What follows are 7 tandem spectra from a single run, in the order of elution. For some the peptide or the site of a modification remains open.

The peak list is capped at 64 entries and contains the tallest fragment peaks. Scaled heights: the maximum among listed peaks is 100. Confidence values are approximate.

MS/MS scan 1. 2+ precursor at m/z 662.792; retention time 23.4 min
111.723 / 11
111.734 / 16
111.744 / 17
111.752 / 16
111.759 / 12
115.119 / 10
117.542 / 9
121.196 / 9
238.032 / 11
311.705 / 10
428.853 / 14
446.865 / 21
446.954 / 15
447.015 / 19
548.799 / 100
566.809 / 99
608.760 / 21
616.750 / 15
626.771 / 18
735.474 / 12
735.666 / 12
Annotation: -
Interpretation: unassigned
Precursor neutral mass: 1323.569 Da

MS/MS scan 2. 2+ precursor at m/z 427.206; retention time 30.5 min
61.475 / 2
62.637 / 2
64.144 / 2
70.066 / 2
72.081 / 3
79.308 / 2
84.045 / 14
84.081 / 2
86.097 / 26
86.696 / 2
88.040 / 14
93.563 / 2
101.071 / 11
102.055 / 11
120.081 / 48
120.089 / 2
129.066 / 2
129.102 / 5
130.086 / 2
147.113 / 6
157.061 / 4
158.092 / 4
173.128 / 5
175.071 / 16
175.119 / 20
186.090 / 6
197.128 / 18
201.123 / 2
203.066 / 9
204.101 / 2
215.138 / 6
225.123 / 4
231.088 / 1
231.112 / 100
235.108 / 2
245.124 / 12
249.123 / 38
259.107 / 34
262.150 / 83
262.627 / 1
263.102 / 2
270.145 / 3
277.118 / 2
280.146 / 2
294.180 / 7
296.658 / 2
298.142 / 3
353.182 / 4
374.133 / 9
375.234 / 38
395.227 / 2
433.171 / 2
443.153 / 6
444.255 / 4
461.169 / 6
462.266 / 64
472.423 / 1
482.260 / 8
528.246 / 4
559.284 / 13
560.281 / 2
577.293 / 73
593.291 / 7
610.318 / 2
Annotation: immonium E-H2O (84.045), immonium L/I (86.097), immonium D (88.040), a1 (102.055), immonium F (120.081), y1-NH3 (158.092), internal SI-CO (173.128), internal DS-CO (175.071), y1 (175.119), internal SI (201.123), internal DS (203.066), internal FD-CO (235.108), y2-NH3 (245.124), a2 (249.123), b2-H2O (259.107), y2 (262.150), internal FD (263.102), b2 (277.118), y5-H2O^2+ (280.146), b3-H2O (374.133), y3 (375.234), y4-H2O (444.255), b4-H2O (461.169), y4 (462.266), y5-H2O (559.284), y5 (577.293)
Interpretation: EFDSISR, probability 85%; else another sequence or form, probability 15%
Mods: none; Intensity explained: 70%; Bond coverage: 5 of 6; Protein match: Beta-soluble NSF attachment protein (Napb, P28663); Precursor neutral mass: 852.397 Da

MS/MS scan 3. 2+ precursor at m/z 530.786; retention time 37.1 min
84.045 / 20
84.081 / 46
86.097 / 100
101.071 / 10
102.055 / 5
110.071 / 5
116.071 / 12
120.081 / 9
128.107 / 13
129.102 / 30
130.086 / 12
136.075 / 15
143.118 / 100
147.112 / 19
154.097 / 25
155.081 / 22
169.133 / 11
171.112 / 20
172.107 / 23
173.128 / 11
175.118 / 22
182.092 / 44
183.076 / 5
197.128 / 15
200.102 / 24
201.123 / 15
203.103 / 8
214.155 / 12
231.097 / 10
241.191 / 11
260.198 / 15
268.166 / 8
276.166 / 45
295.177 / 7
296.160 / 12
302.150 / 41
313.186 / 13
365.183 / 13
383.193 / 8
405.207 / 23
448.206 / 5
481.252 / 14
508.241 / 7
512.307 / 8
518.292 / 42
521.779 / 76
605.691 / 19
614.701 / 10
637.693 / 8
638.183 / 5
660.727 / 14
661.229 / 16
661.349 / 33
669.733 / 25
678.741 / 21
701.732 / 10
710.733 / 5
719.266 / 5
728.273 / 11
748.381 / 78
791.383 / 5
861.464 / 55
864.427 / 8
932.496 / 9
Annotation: immonium Q-NH3 (84.045), immonium L/I (86.097), a1 (101.071), a2 (172.107), y1 (175.118), b2-H2O (182.092), b2-NH3 (183.076), b2 (200.102), b3-H2O (295.177), b3-NH3 (296.160), b3 (313.186), b4-NH3 (383.193), precursor-H2O^2+ (521.779), y5 (661.349), y6 (748.381), y7 (861.464), y8 (932.496)
Interpretation: QALSNMLQR, probability 75%; else another sequence or form, probability 25%
Precursor neutral mass: 1059.557 Da

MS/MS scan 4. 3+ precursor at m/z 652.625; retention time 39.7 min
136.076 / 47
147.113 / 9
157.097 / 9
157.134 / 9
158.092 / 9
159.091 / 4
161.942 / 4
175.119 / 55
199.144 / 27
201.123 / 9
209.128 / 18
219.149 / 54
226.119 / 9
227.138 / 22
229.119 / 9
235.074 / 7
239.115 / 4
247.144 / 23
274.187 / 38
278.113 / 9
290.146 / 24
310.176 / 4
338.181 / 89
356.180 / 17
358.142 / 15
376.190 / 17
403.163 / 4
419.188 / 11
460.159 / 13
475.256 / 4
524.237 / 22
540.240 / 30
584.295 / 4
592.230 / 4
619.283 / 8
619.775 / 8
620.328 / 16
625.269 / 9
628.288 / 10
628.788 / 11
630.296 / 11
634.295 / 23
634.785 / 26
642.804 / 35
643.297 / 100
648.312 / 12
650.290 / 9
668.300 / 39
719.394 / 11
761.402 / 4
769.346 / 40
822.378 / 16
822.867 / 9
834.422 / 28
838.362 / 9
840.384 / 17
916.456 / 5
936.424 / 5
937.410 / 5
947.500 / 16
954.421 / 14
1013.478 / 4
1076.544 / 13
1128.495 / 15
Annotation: -
Interpretation: not identified
Precursor neutral mass: 1954.853 Da

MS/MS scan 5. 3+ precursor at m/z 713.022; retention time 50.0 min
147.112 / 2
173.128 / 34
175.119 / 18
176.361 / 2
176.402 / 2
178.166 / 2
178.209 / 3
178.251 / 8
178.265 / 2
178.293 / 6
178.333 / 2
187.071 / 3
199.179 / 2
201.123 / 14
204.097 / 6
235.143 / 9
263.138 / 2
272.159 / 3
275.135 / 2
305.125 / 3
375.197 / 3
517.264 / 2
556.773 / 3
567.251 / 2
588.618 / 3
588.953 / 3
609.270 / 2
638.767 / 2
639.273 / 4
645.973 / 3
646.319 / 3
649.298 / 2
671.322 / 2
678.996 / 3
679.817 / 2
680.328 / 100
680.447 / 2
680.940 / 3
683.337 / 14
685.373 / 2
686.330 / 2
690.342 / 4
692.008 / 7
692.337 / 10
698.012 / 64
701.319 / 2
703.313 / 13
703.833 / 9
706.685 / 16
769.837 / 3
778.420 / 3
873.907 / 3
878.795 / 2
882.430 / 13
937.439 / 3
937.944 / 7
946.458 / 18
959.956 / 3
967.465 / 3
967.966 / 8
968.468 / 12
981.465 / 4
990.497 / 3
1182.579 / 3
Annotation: -
Interpretation: not identified
Precursor neutral mass: 2136.044 Da

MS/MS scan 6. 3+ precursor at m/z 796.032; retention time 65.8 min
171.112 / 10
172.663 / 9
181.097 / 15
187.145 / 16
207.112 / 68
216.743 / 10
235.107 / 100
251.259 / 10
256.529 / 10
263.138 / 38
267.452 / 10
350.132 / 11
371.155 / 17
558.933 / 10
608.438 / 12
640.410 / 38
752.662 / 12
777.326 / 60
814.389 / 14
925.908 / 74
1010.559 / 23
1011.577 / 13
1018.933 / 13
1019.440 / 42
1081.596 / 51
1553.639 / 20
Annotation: -
Interpretation: unassigned
Precursor neutral mass: 2385.074 Da

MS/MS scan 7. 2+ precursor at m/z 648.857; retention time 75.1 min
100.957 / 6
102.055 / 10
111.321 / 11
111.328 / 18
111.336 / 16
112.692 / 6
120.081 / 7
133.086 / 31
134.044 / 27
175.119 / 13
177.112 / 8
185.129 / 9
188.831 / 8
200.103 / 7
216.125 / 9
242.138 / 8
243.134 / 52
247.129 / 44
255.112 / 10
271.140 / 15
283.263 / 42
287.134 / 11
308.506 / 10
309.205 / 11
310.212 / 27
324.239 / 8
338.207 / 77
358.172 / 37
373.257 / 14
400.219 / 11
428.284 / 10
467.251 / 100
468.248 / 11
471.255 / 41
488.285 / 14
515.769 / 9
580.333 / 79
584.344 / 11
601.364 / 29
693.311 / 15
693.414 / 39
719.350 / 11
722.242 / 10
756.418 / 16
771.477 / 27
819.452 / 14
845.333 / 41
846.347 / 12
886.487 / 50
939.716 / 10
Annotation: -
Interpretation: no reliable match
Precursor neutral mass: 1295.699 Da

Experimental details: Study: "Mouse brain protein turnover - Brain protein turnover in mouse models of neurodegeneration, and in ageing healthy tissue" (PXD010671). The sample was taken from Mus musculus. Mice fed 13C6-lysine diet for 6-8 days; tissue fractionated, proteins detergent-extracted, SDS-PAGE, 16 gel slices in-gel trypsin digested; nanoLC C18 120 min gradient, Q Exactive Plus DDA HCD; SILAM turnover and label-free quantification in MaxQuant. enzyme=trypsin. Fragment ions were generated by HCD.